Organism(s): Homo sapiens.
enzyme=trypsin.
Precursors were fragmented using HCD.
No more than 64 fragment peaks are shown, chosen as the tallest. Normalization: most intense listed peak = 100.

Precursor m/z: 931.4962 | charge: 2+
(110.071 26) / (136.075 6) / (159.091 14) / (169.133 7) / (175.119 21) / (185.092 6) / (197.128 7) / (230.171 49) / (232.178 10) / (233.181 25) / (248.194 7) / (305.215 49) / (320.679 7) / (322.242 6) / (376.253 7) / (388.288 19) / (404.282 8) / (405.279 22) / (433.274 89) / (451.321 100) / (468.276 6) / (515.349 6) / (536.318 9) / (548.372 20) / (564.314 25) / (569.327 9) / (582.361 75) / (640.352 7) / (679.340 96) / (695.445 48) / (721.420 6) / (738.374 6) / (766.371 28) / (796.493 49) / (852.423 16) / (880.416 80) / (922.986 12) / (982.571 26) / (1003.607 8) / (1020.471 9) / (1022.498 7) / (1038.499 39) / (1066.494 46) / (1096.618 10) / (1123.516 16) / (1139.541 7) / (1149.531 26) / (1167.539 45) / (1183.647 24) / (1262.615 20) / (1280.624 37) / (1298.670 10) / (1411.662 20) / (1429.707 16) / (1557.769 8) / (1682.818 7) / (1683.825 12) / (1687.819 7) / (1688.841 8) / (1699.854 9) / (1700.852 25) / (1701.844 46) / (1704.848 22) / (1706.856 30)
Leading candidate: [+304.2071]-QMDSNWTLMK[+304.2071] (confidence 0.99)
Elemental formula: C69[13C]14H134N16[15N]4O23S2
Mass error: +3.0 ppm
Share of listed intensity explained: 69%
Cleavages seen: 9 of 9
From protein: Xaa-Pro aminopeptidase 1 (XPNPEP1, Q9NQW7)
Position in protein: 85-94
Observed mass: 1860.978 Da
Peaks accounted for: 159.091 W immonium; 305.215 cleaved tag; 405.279 a1; 433.274 b1; 451.321 y1; 536.318 a2; 564.314 b2; 582.361 y2; 679.340 b3; 695.445 y3; 738.374 a4; 766.371 b4; 796.493 y4; 852.423 a5; 880.416 b5; 922.986 p-NH3++; 982.571 y5; 1038.499 a6; 1066.494 b6; 1096.618 y6; 1139.541 a7; 1149.531 b7-H2O; 1167.539 b7; 1183.647 y7; 1262.615 b8-H2O; 1280.624 b8; 1298.670 y8; 1411.662 b9; 1429.707 y9